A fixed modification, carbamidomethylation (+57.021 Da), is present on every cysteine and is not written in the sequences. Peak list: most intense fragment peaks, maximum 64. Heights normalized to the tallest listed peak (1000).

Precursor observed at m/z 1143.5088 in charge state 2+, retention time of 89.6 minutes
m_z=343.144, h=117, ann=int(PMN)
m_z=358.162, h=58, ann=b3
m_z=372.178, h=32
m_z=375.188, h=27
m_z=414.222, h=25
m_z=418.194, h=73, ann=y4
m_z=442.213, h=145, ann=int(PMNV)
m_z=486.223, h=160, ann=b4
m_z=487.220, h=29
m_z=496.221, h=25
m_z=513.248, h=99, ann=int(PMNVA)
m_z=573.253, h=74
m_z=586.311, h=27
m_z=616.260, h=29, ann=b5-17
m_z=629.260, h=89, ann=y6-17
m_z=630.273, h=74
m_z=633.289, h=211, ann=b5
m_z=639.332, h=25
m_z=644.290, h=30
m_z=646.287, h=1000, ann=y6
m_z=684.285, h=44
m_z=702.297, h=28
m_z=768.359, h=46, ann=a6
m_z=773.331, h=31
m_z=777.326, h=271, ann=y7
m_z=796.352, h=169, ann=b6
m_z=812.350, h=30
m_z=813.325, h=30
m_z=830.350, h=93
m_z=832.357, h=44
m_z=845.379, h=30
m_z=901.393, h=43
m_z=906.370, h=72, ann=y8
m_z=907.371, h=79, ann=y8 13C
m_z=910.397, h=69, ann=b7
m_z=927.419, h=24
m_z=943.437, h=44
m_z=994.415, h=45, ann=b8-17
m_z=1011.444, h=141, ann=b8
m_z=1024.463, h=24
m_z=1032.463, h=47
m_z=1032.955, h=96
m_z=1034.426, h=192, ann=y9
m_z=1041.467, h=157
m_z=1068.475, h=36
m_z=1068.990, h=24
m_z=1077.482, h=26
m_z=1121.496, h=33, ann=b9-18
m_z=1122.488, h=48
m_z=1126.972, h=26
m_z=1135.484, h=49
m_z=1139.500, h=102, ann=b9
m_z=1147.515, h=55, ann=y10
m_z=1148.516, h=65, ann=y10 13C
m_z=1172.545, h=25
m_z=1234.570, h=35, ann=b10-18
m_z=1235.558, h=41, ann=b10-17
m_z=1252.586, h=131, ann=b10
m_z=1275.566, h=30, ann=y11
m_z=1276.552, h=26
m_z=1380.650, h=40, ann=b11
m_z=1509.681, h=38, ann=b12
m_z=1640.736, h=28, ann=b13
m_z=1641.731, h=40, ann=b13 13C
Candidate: DIEQFYNTQIQEMPMNVAD (0.99)
PTMs: none
Molecular formula: C98H148N24O35S2
Theoretical neutral mass: 2284.9980 Da
Precursor mass error: +2.2 ppm
Intensity explained: 73%
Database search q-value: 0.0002
Specificity: one end was not made by the enzyme

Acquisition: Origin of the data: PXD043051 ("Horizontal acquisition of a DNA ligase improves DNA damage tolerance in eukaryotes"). The sample was obtained from Adineta vaga. The sample: material: whole animal soluble protein extract. The protease used was trypsin. MS instrument: timsTOF Pro.